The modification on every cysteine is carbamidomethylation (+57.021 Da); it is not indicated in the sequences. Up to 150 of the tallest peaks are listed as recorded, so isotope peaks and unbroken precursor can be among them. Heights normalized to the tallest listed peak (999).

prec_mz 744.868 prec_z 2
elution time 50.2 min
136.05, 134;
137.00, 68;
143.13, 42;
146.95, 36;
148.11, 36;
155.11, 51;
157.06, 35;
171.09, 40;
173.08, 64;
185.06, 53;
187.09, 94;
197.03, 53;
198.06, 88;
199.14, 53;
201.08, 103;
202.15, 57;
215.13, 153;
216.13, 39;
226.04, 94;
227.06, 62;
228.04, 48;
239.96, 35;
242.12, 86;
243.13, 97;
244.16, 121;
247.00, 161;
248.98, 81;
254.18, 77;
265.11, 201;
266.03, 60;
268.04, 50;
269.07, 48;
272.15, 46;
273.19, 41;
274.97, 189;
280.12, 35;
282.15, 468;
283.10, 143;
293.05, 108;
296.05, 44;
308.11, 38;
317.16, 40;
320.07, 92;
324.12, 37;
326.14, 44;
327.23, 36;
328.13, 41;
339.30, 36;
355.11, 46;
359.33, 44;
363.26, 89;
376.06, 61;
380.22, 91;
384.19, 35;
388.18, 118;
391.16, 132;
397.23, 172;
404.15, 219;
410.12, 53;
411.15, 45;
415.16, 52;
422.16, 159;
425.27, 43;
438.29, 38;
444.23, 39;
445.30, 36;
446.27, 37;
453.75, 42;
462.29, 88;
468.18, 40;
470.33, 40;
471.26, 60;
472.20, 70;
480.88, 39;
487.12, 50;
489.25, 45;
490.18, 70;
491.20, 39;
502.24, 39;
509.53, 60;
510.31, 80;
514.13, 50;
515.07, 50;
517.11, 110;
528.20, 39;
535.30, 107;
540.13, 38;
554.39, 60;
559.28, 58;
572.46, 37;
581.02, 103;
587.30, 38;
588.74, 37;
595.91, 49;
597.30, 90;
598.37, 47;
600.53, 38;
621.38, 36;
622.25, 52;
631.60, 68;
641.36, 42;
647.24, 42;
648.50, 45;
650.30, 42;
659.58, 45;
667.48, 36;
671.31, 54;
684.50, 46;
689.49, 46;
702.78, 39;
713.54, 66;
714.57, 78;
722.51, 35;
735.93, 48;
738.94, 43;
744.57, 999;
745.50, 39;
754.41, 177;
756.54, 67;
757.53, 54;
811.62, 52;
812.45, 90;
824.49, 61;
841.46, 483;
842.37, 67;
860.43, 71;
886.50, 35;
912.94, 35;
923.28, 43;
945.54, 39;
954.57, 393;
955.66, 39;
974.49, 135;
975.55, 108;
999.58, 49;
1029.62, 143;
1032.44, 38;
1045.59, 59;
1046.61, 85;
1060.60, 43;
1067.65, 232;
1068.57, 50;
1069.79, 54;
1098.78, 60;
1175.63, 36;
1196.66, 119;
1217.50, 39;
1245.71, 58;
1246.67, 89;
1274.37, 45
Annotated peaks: [(841.46, "y7"), (954.57, "y8"), (1067.65, "y9"), (404.15, "b3-H2O"), (265.11, "a2"), (754.41, "y6"), (397.23, "y3"), (422.16, "b3"), (136.05, "immonium Y"), (1196.66, "y10"), (293.05, "b2"), (535.30, "b4"), (380.22, "y3-NH3"), (510.31, "y4"), (842.37, "y7+i"), (155.11, "y1"), (1068.57, "y9+i"), (735.93, "prec-H2O²⁺"), (648.50, "b5"), (955.66, "y8+i"), (621.38, "y5-H2O")]
Rank 1: EYELLSDELNQK[Label:13C(6)15N(2)]
Assignment confidence: confident, 99%
PTMs: a heavy SILAC label on K12; Elemental formula: C58[13C]6H101N13[15N]2O25; Share of listed intensity explained: 25%; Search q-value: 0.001; Species: Homo sapiens; Observed mass: 1487.721 Da

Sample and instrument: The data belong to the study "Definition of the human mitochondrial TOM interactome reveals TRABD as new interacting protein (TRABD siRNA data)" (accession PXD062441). The sample derives from Homo sapiens. The sample: strain: HEK293 Flp-In T-REx; material: whole cell lysate; medium: SILAC DMEM high glucose with 10% dialyzed FBS; time: 72 h after siRNA transfection; silac mix: TRABD siRNA versus non-targeting siRNA. Proteins were subjected to digestion with trypsin. Mass spectrometer: Orbitrap Ascend. Fragmentation method: HCD. The fragment scans are low resolution (about ±0.5 m/z).